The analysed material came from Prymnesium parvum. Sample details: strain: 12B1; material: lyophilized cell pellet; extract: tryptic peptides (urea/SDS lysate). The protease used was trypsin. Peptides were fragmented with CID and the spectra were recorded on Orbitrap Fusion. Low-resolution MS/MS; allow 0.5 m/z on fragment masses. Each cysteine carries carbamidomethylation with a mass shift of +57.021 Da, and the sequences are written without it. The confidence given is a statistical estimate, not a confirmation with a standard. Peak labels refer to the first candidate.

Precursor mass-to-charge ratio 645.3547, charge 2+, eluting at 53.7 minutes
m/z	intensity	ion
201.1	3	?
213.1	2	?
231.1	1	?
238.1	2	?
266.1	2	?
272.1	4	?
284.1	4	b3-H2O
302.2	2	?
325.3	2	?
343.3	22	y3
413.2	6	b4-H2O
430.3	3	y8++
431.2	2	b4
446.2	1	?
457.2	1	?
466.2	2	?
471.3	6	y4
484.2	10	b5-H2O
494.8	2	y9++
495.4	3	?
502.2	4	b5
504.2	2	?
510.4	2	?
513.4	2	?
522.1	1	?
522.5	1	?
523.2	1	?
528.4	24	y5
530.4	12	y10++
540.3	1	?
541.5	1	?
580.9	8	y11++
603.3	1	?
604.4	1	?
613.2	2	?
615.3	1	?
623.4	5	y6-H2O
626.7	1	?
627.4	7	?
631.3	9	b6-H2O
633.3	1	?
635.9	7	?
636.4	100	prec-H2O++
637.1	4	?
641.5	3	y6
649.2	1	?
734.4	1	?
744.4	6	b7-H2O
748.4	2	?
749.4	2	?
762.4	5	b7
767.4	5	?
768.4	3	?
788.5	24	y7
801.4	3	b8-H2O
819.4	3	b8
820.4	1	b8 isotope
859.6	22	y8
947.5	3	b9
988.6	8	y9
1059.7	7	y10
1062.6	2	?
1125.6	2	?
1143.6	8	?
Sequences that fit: {"ETAEAFLGKPVK": "confident"}
Calculated mass: 1288.7027 Da
Mass error: -6.1 ppm
Intensity explained: 78%
Backbone bonds with an ion: 9 of 11
Protein match: Uncharacterized protein (AB1Y20_014575, A0AB34IES0)
Protein positions: 149-160
Taxon: Prymnesium parvum
Precursor neutral mass: 1288.695 Da
Residues the ladder does not order: P10-K12